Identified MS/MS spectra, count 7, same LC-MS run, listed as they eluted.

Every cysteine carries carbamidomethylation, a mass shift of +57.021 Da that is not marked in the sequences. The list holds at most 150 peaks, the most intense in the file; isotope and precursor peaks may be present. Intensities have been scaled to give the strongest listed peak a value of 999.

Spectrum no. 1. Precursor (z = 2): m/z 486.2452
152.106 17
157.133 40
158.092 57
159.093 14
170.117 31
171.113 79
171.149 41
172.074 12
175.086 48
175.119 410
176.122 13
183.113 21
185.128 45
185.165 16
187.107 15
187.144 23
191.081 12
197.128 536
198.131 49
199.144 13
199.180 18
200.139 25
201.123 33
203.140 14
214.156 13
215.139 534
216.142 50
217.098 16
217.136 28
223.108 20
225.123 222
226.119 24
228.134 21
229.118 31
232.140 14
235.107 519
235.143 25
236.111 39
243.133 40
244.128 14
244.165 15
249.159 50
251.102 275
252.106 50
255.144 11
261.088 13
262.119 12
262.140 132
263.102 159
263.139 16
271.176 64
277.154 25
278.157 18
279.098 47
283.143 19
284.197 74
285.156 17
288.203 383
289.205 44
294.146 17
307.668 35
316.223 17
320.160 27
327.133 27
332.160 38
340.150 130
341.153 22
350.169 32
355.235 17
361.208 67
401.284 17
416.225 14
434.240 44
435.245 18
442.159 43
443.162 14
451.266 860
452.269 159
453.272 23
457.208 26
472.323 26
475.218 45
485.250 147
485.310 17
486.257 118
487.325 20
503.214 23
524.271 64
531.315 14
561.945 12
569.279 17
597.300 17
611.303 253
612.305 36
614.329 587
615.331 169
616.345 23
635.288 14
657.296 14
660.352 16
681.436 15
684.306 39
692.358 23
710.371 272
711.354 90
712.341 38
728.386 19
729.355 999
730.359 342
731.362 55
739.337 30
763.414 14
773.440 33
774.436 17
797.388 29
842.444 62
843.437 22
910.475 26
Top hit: ELDYYLR, probability 99%
Ion assignments: 158.092 (y1-17), 175.119 (y1), 176.122 (y1 isotope), 201.123 (internal-LD-28), 215.139 (a2), 216.142 (a2 isotope), 225.123 (b2-18), 229.118 (internal-LD), 243.133 (b2), 249.159 (internal-YL-28), 251.102 (internal-DY-28), 252.106 (internal-DY-28 isotope), 271.176 (y2-17), 277.154 (internal-YL), 279.098 (internal-DY), 288.203 (y2), 289.205 (y2 isotope), 307.668 (y4^2), 327.133 (internal-YY), 340.150 (b3-18), 341.153 (b3-18 isotope), 434.240 (y3-17), 435.245 (y3-17 isotope), 442.159 (internal-DYY), 443.162 (internal-DYY isotope), 451.266 (y3), 452.269 (y3 isotope), 453.272 (y3 2nd isotope), 503.214 (b4-18), 597.300 (y4-17), 614.329 (y4), 615.331 (y4 isotope), 729.355 (y5), 730.359 (y5 isotope), 731.362 (y5 2nd isotope), 842.444 (y6)
Probably co-isolated: DFVSYVDK (2+, m/z 486.74): 262.140 (y2), 263.102 (b2), 361.208 (y3), 524.271 (y4), 611.303 (y5), 710.371 (y6)

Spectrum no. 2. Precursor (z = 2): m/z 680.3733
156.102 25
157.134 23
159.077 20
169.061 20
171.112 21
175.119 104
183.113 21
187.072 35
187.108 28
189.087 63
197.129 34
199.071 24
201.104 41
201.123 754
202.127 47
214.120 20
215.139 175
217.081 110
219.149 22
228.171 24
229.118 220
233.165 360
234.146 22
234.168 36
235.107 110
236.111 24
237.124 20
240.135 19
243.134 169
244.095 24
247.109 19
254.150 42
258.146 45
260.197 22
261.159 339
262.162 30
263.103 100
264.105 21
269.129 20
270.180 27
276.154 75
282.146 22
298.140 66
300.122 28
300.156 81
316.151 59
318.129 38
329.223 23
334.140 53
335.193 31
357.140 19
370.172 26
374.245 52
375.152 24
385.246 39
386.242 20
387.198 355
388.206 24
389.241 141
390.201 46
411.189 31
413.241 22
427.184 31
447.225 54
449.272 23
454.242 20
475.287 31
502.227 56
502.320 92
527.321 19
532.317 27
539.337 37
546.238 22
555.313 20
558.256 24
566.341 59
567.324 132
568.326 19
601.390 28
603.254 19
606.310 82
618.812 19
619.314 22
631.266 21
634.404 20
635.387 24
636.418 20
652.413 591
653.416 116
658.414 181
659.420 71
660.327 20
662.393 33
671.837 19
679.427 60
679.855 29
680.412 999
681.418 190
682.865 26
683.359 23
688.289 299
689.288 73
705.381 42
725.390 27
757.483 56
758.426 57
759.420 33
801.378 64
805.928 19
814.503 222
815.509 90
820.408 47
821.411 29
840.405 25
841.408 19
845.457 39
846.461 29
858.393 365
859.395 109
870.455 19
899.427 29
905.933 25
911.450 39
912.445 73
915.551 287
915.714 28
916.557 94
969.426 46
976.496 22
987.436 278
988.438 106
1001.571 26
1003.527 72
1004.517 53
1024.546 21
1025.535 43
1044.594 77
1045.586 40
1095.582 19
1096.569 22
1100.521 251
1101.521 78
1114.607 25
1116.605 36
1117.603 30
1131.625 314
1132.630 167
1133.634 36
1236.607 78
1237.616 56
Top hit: DISETGVGVILEK, probability 99%
Ion assignments: 201.123 (a2), 202.127 (a2 isotope), 214.120 (internal-GVG), 229.118 (b2), 258.146 (y2-18), 270.180 (internal-GVI), 276.154 (y2), 298.140 (b3-18), 316.151 (b3), 318.129 (internal-SET), 375.152 (internal-SETG), 389.241 (y3), 427.184 (b4-18), 449.272 (y9-18^2), 502.320 (y4), 546.238 (b5), 601.390 (y5), 603.254 (b6), 658.414 (y6), 659.420 (y6 isotope), 757.483 (y7), 814.503 (y8), 815.509 (y8 isotope), 840.405 (b9-18), 841.408 (b9-18 isotope), 915.551 (y9), 916.557 (y9 isotope), 1044.594 (y10), 1114.607 (y11-17), 1131.625 (y11), 1132.630 (y11 isotope), 1133.634 (y11 2nd isotope)
Probably co-isolated: LFLEGIGEDPDR (2+, m/z 680.84): 175.119 (y1), 261.159 (b2), 374.245 (b3), 387.198 (y3), 502.227 (y4), 631.266 (y5), 688.289 (y6), 801.378 (y7), 858.393 (y8), 987.436 (y9), 1100.521 (y10)

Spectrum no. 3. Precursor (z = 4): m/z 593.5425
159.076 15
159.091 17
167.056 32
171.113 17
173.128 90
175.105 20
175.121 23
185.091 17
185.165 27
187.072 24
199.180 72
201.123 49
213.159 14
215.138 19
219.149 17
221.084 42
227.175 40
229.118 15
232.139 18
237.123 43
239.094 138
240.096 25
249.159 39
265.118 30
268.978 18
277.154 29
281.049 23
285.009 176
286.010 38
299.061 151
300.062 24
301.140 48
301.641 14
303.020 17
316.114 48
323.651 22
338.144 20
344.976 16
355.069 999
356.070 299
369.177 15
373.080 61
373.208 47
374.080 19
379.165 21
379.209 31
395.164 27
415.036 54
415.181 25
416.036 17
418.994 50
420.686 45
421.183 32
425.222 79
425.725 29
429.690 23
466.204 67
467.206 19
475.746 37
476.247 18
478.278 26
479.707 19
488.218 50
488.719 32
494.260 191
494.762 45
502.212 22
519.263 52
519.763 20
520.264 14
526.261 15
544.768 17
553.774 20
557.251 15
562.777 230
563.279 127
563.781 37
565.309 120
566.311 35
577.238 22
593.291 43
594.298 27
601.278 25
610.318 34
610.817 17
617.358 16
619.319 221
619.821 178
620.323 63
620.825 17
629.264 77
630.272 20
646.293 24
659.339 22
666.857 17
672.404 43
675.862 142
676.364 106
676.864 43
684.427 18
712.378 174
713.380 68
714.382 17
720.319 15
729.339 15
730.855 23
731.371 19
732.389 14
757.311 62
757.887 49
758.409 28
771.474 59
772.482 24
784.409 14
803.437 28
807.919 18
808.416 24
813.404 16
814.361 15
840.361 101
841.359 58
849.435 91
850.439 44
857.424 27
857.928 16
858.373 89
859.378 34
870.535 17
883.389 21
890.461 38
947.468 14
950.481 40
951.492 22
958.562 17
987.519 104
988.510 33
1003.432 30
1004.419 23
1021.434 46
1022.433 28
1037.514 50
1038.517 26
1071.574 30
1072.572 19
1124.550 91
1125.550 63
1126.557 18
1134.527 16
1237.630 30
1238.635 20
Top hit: AEHGAYQTYLLSSTHFSVFGR, probability 99%
Ion assignments: 175.121 (y1), 232.139 (y2), 338.144 (b3), 379.165 (b7^2), 379.209 (y3), 395.164 (b4), 420.686 (b8-18^2), 421.183 (b8-18^2 isotope), 425.222 (y7^2), 425.725 (y7^2 isotope), 429.690 (b8^2), 466.204 (b5), 467.206 (b5 isotope), 475.746 (y8^2), 476.247 (y8^2 isotope), 478.278 (y4), 502.212 (b9-18^2), 519.263 (y9^2), 519.763 (y9^2 isotope), 520.264 (y9^2 2nd isotope), 553.774 (y10-18^2), 562.777 (y10^2), 563.279 (y10^2 isotope), 563.781 (y10^2 2nd isotope), 565.309 (y5), 566.311 (y5 isotope), 610.318 (y11-18^2), 610.817 (y11-18^2 isotope), 619.319 (y11^2), 619.821 (y11^2 isotope), 620.323 (y11^2 2nd isotope), 620.825 (y11^2 3rd isotope), 629.264 (b6), 630.272 (b6 isotope), 666.857 (y12-18^2), 675.862 (y12^2), 676.364 (y12^2 isotope), 676.864 (y12^2 2nd isotope), 712.378 (y6), 713.380 (y6 isotope), 714.382 (y6 2nd isotope), 807.919 (y14^2), 808.416 (y14^2 isotope), 840.361 (b8-18), 841.359 (b8-18 isotope), 849.435 (y7), 850.439 (y7 isotope), 858.373 (b8), 859.378 (b8 isotope), 950.481 (y8), 951.492 (y8 isotope), 1003.432 (b9-18), 1004.419 (b9-17), 1021.434 (b9), 1022.433 (b9 isotope), 1037.514 (y9), 1038.517 (y9 isotope), 1124.550 (y10), 1125.550 (y10 isotope), 1126.557 (y10 2nd isotope), 1134.527 (b10), 1237.630 (y11), 1238.635 (y11 isotope)

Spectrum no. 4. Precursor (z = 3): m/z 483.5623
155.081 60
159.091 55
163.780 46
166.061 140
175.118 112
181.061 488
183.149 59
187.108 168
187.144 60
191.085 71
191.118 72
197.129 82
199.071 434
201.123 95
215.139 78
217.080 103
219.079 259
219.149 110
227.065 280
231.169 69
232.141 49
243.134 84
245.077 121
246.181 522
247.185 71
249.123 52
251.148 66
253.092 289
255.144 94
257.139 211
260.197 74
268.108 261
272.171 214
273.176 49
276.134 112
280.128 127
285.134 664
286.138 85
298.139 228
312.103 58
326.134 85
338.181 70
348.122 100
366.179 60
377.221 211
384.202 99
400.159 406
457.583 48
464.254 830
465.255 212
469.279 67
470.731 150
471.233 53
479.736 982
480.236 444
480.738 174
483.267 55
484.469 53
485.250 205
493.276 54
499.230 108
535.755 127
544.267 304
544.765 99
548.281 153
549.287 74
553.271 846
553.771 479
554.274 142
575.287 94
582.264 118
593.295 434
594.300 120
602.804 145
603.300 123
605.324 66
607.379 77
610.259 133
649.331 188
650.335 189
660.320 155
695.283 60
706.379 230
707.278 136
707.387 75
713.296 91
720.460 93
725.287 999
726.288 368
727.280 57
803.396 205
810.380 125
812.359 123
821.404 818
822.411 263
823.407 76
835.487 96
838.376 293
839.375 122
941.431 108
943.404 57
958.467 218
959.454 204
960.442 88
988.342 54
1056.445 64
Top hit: EDVFHDLESMVK, probability 99%
Ion assignments: 191.085 (internal-SM-28), 215.139 (internal-LE-28), 217.080 (a2), 219.079 (internal-SM), 227.065 (b2-18), 243.134 (internal-LE), 245.077 (b2), 246.181 (y2), 247.185 (y2 isotope), 253.092 (internal-HD), 257.139 (internal-FH-28), 285.134 (internal-FH), 286.138 (internal-FH isotope), 326.134 (b3-18), 348.122 (internal-ESM), 366.179 (internal-HDL), 377.221 (y3), 384.202 (internal-VFH), 400.159 (internal-FHD), 464.254 (y4), 465.255 (y4 isotope), 470.731 (y8-18^2), 471.233 (y8-18^2 isotope), 479.736 (y8^2), 480.236 (y8^2 isotope), 480.738 (y8^2 2nd isotope), 499.230 (internal-DVFH), 544.267 (y9-18^2), 544.765 (y9-18^2 isotope), 553.271 (y9^2), 553.771 (y9^2 isotope), 554.274 (y9^2 2nd isotope), 575.287 (y5-18), 593.295 (y5), 594.300 (y5 isotope), 602.804 (y10^2), 603.300 (y10^2 isotope), 610.259 (b5-18), 660.320 (y11^2), 706.379 (y6), 707.387 (y6 isotope), 725.287 (b6-18), 726.288 (b6-18 isotope), 803.396 (y7-18), 821.404 (y7), 822.411 (y7 isotope), 823.407 (y7 2nd isotope), 838.376 (b7-18), 839.375 (b7-18 isotope), 941.431 (y8-17), 958.467 (y8)

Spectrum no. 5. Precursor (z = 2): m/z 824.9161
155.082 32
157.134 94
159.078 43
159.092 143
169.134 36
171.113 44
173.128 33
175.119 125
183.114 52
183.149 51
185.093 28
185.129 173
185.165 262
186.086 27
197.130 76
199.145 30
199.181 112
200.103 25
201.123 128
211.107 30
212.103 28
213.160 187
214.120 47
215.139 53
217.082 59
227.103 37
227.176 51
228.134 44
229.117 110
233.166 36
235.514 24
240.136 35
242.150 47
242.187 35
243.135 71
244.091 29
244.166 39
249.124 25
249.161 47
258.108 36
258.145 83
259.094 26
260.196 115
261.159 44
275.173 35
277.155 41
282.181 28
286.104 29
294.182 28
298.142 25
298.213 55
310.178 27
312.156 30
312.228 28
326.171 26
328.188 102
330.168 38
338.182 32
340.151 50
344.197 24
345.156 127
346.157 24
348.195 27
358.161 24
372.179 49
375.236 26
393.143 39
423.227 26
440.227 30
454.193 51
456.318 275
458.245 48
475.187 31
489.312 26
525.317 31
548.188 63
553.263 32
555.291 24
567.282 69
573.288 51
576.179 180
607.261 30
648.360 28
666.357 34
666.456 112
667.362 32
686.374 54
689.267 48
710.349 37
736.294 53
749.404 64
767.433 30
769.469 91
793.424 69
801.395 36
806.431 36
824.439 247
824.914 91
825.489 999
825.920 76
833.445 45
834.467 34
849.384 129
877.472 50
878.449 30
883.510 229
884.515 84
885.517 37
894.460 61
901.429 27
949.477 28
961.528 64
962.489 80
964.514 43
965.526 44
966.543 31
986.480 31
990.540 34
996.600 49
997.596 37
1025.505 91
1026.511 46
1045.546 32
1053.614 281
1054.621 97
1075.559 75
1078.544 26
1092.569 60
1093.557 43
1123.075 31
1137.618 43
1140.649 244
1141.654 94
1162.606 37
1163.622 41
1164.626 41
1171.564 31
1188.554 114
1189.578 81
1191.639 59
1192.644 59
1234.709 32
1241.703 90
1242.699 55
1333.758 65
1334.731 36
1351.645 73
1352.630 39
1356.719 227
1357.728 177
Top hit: LALYYMTQEIEFK, probability 90%
Ion assignments: 157.134 (a2), 185.129 (b2), 277.155 (y2-17), 294.182 (y2), 298.213 (b3), 423.227 (y3), 793.424 (y6), 894.460 (y7), 1025.505 (y8), 1026.511 (y8 isotope), 1188.554 (y9), 1351.645 (y10)

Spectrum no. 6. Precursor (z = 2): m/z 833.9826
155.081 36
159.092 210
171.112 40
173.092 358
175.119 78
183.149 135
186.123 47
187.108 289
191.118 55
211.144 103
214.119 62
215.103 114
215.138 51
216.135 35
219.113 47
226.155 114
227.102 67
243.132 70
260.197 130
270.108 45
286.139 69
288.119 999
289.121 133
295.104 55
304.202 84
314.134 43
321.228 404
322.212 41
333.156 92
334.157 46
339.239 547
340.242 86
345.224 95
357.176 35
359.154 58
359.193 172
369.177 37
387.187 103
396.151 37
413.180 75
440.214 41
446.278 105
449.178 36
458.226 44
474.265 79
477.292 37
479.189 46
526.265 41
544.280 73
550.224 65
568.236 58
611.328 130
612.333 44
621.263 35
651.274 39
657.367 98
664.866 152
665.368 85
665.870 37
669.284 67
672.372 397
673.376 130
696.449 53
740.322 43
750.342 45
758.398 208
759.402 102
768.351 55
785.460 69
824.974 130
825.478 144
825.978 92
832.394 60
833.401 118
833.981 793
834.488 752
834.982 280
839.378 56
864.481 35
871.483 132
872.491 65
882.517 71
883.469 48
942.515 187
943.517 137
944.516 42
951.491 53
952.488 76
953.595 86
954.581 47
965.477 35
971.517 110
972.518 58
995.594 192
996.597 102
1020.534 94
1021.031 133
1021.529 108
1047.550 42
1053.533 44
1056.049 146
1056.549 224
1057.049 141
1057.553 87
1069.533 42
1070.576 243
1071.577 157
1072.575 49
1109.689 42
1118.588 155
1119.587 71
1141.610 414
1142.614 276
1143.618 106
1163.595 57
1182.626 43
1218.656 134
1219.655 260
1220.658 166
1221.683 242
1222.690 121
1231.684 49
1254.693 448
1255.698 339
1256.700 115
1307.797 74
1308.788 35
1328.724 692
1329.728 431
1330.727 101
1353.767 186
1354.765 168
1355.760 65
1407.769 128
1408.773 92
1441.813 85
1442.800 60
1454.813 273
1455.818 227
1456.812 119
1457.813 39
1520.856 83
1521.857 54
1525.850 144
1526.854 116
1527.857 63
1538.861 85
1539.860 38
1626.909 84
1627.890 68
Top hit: KPIPLFGEIPEWLK, probability 99%
Ion assignments: 159.092 (immonium W), 226.155 (b2), 260.197 (y2), 321.228 (b3-18), 322.212 (b3-17), 339.239 (b3), 340.242 (b3 isotope), 413.180 (internal-PEW), 446.278 (y3), 526.265 (internal-IPEW), 544.280 (internal-PLFGE), 664.866 (y11^2), 665.368 (y11^2 isotope), 665.870 (y11^2 2nd isotope), 672.372 (y5), 673.376 (y5 isotope), 696.449 (b6), 785.460 (y6), 824.974 (p-18^2), 825.478 (p-18^2 isotope), 825.978 (p-18^2 2nd isotope), 833.981 (p^2), 834.488 (p^2 isotope), 834.982 (p^2 2nd isotope), 882.517 (b8), 971.517 (y8), 972.518 (y8 isotope), 995.594 (b9), 996.597 (b9 isotope), 1118.588 (y9), 1119.587 (y9 isotope), 1221.683 (b11), 1222.690 (b11 isotope), 1328.724 (y11), 1329.728 (y11 isotope), 1330.727 (y11 2nd isotope), 1407.769 (b12), 1408.773 (b12 isotope), 1441.813 (y12), 1520.856 (b13), 1521.857 (b13 isotope), 1538.861 (y13), 1539.860 (y13 isotope)

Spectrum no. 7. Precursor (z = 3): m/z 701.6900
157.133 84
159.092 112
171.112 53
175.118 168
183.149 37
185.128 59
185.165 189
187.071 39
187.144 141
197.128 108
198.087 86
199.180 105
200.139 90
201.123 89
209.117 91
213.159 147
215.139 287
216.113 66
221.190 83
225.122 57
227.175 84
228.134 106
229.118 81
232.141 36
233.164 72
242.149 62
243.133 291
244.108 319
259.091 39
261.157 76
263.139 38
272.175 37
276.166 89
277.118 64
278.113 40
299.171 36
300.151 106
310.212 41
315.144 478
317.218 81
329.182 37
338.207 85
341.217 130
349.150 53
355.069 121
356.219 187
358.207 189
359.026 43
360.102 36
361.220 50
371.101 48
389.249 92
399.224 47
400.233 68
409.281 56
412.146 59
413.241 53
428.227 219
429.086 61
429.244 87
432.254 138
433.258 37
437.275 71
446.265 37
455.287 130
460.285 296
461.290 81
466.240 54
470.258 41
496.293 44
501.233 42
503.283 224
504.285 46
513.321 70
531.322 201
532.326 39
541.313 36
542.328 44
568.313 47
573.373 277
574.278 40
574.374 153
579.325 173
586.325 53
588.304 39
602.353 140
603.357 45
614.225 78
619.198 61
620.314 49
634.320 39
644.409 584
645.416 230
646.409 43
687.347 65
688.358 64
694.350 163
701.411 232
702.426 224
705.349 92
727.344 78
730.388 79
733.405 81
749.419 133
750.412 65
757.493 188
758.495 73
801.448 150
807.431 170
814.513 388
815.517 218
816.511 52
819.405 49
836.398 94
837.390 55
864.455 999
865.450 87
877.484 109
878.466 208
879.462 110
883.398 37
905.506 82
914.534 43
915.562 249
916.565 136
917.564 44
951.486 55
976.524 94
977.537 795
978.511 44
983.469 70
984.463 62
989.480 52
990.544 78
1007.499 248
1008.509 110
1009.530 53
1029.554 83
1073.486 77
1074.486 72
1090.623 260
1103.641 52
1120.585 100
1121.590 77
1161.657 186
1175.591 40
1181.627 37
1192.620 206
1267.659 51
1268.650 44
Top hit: YGGAITAAMFLEEFVGEGIK, probability 90%
Ion assignments: 278.113 (b3), 317.218 (y3), 349.150 (b4), 446.265 (y4), 503.283 (y5), 504.285 (y5 isotope), 602.353 (y6), 603.357 (y6 isotope), 634.320 (b7), 687.347 (b8-18), 705.349 (b8), 749.419 (y7), 836.398 (b9), 878.466 (y8), 879.462 (y8 isotope), 983.469 (b10), 989.480 (y9-18), 1007.499 (y9), 1008.509 (y9 isotope), 1120.585 (y10), 1121.590 (y10 isotope), 1267.659 (y11)

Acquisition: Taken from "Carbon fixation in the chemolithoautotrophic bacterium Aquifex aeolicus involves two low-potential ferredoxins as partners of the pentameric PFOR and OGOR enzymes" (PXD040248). The sample comes from Aquifex aeolicus. Sample conditions: strain: VF5; material: cells; medium: SME mineral medium with thiosulfate under H2/CO2; time: late exponential phase; extract: total protein extract (5% SDS), S-Trap digestion. Digestion protease: trypsin. Instrument: Q Exactive; fragmentation: HCD.